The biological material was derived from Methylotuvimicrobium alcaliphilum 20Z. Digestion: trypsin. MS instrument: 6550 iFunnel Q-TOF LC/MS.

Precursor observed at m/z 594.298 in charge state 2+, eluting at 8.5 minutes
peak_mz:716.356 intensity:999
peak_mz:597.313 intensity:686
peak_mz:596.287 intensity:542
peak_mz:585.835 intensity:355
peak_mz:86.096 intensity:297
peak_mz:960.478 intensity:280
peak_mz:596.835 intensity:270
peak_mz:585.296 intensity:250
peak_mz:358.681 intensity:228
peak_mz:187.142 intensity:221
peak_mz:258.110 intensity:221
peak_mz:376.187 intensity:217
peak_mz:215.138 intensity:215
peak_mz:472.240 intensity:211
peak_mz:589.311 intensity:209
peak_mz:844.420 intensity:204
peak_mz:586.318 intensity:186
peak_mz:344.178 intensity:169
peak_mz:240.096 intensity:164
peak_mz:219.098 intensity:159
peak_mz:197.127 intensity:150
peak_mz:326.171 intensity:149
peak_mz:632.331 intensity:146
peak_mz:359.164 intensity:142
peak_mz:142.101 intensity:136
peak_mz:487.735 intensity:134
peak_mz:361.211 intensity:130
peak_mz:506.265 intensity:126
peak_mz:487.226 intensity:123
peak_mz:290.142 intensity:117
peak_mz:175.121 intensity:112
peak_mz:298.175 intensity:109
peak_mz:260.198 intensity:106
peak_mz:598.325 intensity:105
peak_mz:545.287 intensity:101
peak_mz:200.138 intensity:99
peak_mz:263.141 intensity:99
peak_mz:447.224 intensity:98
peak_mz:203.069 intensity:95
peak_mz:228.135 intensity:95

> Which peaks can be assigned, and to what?
175.121	y1
290.142	y2
716.356	y6
358.681	y6++
844.420	y7
487.226	y8++
215.138	b2
344.178	b3
472.240	b4
197.127	b2-H2O
326.171	b3-H2O
187.142	a2
585.296	p-H2O++
240.096	int EQ-H2O
258.110	int EQ
298.175	int PSL
86.096	L/I immonium

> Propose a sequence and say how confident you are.
LTEQPSLEDR - high

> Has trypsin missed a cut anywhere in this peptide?
No.

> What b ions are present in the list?
b2, b3 and b4.

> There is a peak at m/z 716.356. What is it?
The m/z 716.356 peak is y6, meaning the last 6 residues (PSLEDR), charge 1+.

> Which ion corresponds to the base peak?
mz=716.356; ion=y6; description=the last 6 residues (PSLEDR), charge 1+